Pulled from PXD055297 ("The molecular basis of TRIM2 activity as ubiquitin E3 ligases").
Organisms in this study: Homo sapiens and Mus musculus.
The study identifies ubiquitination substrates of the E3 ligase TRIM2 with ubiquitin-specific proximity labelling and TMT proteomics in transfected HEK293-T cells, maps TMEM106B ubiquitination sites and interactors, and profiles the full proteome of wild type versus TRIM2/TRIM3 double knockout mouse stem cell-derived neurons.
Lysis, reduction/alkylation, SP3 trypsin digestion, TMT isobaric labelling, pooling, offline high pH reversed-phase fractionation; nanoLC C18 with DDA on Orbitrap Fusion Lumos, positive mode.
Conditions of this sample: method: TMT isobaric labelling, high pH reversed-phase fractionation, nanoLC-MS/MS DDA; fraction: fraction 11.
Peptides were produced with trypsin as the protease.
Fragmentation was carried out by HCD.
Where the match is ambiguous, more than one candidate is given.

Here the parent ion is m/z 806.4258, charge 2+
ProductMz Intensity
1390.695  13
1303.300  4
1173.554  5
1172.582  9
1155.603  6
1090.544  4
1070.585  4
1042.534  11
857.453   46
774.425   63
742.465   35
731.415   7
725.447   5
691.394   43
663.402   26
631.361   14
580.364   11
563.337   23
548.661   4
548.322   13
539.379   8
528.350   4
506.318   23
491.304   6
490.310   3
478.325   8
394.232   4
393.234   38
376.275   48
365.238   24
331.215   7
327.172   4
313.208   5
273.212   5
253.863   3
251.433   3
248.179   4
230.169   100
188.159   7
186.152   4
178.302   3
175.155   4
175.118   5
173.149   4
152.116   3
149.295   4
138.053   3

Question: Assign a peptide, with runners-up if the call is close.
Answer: [TMT6plex]-YLGQPEM[Oxidation]GDK[TMT6plex], near certain

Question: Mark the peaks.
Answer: 230.169 is whole tag, 365.238 is a(1)+, 376.275 is y(1)+, 393.234 is b(1)+, 478.325 is a(2)+, 491.304 is y(2)+, 506.318 is b(2)+, 548.322 is y(3)+, 563.337 is b(3)+, 631.361 is y(4)-CH4SO+, 663.402 is a(4)+, 691.394 is b(4)+, 774.425 is p-CH4SO++, 857.453 is y(6)-CH4SO+, 1042.534 is y(8)-CH4SO+, 1172.582 is b(9)-CH4SO+